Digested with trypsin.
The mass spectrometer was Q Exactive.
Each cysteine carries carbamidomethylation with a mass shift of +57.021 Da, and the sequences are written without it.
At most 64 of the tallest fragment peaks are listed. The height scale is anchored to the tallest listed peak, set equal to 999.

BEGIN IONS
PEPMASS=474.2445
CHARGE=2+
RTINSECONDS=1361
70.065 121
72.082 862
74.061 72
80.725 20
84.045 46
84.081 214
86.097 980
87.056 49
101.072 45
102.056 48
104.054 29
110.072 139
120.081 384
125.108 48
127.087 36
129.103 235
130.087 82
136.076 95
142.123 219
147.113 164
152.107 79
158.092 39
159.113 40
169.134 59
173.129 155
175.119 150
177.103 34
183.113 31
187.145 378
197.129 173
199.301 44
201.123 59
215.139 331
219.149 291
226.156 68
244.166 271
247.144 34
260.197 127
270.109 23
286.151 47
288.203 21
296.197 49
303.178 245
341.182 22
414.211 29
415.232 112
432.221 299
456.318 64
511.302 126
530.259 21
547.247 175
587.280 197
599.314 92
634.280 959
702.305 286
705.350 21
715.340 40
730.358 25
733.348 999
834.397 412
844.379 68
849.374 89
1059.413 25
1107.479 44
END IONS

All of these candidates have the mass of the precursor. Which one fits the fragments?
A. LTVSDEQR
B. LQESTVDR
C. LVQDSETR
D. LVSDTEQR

Final answer: A, LTVSDEQR. Counting the matched b and y ions gives 8 for A, 2 for B, 2 for C and 4 for D.

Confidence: secure
Identified fragments: 72.08: immonium V, 74.06: immonium T, 84.05: immonium E-H2O, 86.10: immonium L/I, 101.07: immonium Q, 102.06: immonium E, 158.09: y1-NH3, 173.13: internal TV-CO, 175.12: y1, 183.11: internal TV-H2O, 187.15: a2, 197.13: b2-H2O, 201.12: internal TV, 215.14: b2, 286.15: y2-NH3, 296.20: b3-H2O, 303.18: y2, 414.21: y3-H2O, 432.22: y3, 547.25: y4, 634.28: y5, 715.34: y6-H2O, 733.35: y6, 834.40: y7